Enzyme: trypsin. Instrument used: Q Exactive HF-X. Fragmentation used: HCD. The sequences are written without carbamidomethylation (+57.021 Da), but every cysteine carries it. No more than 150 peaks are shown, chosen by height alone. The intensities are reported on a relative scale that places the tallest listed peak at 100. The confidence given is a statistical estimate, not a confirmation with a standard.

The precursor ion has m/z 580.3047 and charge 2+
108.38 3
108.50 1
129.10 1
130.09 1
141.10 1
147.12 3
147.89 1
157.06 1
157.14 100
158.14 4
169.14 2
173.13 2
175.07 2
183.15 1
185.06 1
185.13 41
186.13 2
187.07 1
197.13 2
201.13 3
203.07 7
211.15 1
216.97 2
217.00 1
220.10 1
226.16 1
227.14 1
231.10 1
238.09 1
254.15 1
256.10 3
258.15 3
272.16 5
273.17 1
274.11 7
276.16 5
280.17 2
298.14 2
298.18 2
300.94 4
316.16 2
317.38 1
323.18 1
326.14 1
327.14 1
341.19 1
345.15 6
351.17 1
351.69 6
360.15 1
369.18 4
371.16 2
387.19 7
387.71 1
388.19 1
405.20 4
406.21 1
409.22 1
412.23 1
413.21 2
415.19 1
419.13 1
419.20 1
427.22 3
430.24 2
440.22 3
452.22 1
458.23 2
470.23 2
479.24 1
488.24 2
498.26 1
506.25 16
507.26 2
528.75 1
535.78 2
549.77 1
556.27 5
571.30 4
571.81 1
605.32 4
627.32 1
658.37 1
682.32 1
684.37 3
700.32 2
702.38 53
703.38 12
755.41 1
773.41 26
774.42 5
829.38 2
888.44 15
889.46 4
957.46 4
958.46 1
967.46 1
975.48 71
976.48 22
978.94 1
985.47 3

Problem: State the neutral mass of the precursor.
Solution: 1158.595 Da, from (m/z − 1.00728) × 2.

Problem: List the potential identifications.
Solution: {"ALSDAPVTEEK": "99%"}

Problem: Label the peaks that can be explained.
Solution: 129.10 -> y1-H2O | 130.09 -> y1-NH3 | 147.12 -> y1 | 157.14 -> a2 | 158.14 -> a2 isotope | 169.14 -> int. PV-CO | 173.13 -> int. LS-CO | 175.07 -> int. SD-CO | 185.06 -> int. SD-H2O | 185.13 -> b2 | 186.13 -> b2 isotope | 187.07 -> int. DA | 197.13 -> int. PV | 201.13 -> int. LS | 203.07 -> int. SD | 231.10 -> int. TE | 254.15 -> b3-H2O | 256.10 -> int. SDA-H2O | 258.15 -> y2-H2O | 272.16 -> b3 | 273.17 -> b3 isotope | 274.11 -> int. SDA | 276.16 -> y2 | 280.17 -> int. PVT-H2O | 298.14 -> int. LSD-H2O | 298.18 -> int. PVT | 316.16 -> int. LSD | 351.69 -> y6²⁺ | 360.15 -> int. TEE | 369.18 -> b4-H2O | 371.16 -> int. SDAP | 387.19 -> b4 | 388.19 -> b4 isotope | 405.20 -> y3 | 427.22 -> int. PVTE | 430.24 -> a5 | 440.22 -> b5-H2O | 458.23 -> b5 | 479.24 -> y9-H2O²⁺ | 488.24 -> y9²⁺ | 506.25 -> y4 | 507.26 -> y4 isotope | 535.78 -> y10-H2O²⁺ | 556.27 -> int. PVTEE | 571.30 -> p-H2O²⁺ | 605.32 -> y5 | 684.37 -> y6-H2O | 702.38 -> y6 | 703.38 -> y6 isotope | 755.41 -> b8 | 773.41 -> y7 | 774.42 -> y7 isotope | 888.44 -> y8 | 957.46 -> y9-H2O | 958.46 -> y9-H2O isotope | 975.48 -> y9 | 976.48 -> y9 isotope

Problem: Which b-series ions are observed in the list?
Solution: b2, b3, b4, b5 and b8.

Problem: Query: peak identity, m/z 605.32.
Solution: The ion y5 gives the peak at m/z 605.32; it corresponds to the last 5 residues (VTEEK), charge 1+.